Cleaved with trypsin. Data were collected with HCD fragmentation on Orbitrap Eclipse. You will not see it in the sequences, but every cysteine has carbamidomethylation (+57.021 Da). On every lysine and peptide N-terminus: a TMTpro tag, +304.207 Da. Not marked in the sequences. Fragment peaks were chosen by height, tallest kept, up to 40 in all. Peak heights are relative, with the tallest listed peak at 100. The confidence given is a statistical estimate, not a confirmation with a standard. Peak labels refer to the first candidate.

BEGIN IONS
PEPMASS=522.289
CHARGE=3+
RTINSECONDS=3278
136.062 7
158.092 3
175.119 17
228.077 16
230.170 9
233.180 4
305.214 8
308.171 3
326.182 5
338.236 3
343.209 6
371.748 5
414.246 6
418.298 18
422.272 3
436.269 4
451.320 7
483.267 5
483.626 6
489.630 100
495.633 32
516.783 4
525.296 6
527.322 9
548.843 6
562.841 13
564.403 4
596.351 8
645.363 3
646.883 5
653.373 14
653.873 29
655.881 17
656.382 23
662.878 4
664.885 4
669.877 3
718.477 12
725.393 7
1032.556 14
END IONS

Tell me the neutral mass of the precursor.
1563.845 Da, found by subtracting 1.00728 from the m/z and multiplying the difference by 3.

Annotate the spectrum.
175.119 y1 +R; 343.209 y3 +PA; 414.246 y4 +A; 418.298 b1 +L; 371.748 b4 2+ +PAR; 436.269 b5 2+ +E; 158.092 y1-NH3; 326.182 y3-NH3; 483.267 y5-H3PO4; 596.351 y6-H3PO4; 725.393 y7-H3PO4; 525.296 y10-H3PO4 2+; 527.322 b7-H3PO4 2+; 562.841 b8-H3PO4 2+; 646.883 b10-H3PO4 2+; 489.630 p-H3PO4 3+; 305.214 cleaved tag

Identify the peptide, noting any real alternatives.
LPARELS[Phospho]APAR
Confidence: 99%
Next best: none in contention